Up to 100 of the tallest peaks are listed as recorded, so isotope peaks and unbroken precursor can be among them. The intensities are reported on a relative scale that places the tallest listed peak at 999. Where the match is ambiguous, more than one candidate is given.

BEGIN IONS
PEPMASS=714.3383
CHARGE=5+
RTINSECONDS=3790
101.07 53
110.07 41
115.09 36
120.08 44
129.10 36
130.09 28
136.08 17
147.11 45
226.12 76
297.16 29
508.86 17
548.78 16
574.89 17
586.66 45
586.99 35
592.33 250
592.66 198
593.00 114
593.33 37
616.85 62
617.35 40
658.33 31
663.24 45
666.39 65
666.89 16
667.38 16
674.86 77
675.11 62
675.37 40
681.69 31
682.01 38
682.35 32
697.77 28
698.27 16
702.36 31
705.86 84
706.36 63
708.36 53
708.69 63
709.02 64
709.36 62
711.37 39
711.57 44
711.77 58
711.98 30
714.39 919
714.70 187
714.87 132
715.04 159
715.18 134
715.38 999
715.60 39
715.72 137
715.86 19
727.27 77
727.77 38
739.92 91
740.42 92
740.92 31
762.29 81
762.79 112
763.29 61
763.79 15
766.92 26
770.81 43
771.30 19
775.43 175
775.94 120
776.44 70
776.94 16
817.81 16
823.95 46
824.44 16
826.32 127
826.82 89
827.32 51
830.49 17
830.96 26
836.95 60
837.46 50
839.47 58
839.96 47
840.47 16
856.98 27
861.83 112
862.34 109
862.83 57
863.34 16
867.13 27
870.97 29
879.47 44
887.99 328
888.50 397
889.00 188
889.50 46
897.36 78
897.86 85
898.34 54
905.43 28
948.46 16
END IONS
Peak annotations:
Imm-Q	101.07
Imm-H	110.07
Imm-F	120.08
y1-H2O+	129.10
y1-NH3+	130.09
y1+	147.11
internal PQ	226.12
internal APQ	297.16
b16+++	574.89
y15+++	592.33
y15+++ 13C	592.66
y15+++ 13C2	593.00
y15+++ 13C3	593.33
y10++	616.85
y10++ 13C	617.35
y11++	666.39
y11++ 13C	666.89
y11++ 13C2	667.38
b13++	697.77
b13++ 13C	698.27
y12++	739.92
y12++ 13C	740.42
y12++ 13C2	740.92
b14++	762.29
b14++ 13C	762.79
b14++ 13C2	763.29
b14++ 13C3	763.79
y13-NH3++	766.92
y13++	775.43
y13++ 13C	775.94
y13++ 13C2	776.44
y13++ 13C3	776.94
b15-NH3++	817.81
b15++	826.32
b15++ 13C	826.82
b15++ 13C2	827.32
y14++	839.47
y14++ 13C	839.96
y14++ 13C2	840.47
b16++	861.83
b16++ 13C	862.34
b16++ 13C2	862.83
b16++ 13C3	863.34
y15-NH3++	879.47
y15++	887.99
y15++ 13C	888.50
y15++ 13C2	889.00
y15++ 13C3	889.50
b17++	897.36
b17++ 13C	897.86
Peptide matches:
  TPHGTSEEGHCEEEQAAPQAFVFGQNLRDRVK, probability 0.90
Chemical formula: C151H231N47O52S; Precursor error: -1.3 ppm; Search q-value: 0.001; Precursor neutral mass: 3566.655 Da; Stretches of unproven order: T1-E13, F23-V31

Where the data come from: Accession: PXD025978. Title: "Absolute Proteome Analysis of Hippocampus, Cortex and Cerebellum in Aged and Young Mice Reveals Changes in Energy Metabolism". Biological source: Mus musculus. Sample details: strain: C57BL/10J; extract: SDS lysate, MED FASP LysC and trypsin digest. Protein digestion was performed with trypsin. Fragment spectra were generated by HCD and measured on Q Exactive HF.